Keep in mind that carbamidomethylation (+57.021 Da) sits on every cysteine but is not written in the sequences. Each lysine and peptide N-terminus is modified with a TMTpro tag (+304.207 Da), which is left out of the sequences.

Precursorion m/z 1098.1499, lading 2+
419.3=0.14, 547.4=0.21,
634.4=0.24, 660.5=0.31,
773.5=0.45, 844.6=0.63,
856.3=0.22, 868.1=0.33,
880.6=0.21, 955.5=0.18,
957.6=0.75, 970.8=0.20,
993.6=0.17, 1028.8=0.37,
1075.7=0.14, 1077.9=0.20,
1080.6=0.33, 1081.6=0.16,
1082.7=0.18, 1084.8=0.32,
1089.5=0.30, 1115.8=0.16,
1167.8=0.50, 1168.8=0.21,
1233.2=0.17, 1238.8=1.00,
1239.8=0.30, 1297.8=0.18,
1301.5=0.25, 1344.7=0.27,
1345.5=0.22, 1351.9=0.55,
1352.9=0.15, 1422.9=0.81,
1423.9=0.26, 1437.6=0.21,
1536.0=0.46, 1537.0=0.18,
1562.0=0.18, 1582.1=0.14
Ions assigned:
1238.8 y11
1422.9 y13
957.6 b6
844.6 b5
1351.9 y12
1167.8 y10
1536.0 y14
773.5 b4
1028.8 b7
1080.6 y9
660.5 b3
1239.8 y11 13C
1089.5 parent-H2O++
1423.9 y13 13C
634.4 y5
1168.8 y10 13C
880.6 y7
547.4 b2
1537.0 y14 13C
1562.0 b12
1297.8 b10-H2O
993.6 y8
1081.6 y9 13C
1115.8 b8
1352.9 y12 13C
419.3 b1
Sequences that fit:
1. NQLLAIASSLFVAFQLR: confident
Error: +2.5 ppm | Backbone bonds with an ion: 11 of 16 | From protein: Propionyl-CoA carboxylase alpha chain, mitochondrial (PCCA, P05165) | Precursor neutral mass: 2194.285 Da | Residues whose order the peaks leave open: F11-V12, A13-R17

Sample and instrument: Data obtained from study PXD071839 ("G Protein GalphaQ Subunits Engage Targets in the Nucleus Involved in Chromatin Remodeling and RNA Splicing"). The material is from Homo sapiens. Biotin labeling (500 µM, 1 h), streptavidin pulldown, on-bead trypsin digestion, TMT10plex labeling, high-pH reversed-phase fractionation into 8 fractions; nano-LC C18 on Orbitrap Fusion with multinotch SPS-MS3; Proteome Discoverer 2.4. Recorded for this sample: strain: HEK293A; material: cells; extract: streptavidin pulldown of biotinylated proteins; multiplexed conditions: Galphaq(Q209L)-TurboID, Galphaq(wild type)-TurboID, TurboID-CaaX control. The digest was prepared with trypsin. Instrument: Orbitrap Fusion; fragmentation: CID. Fragment m/z values are accurate only to about 0.5.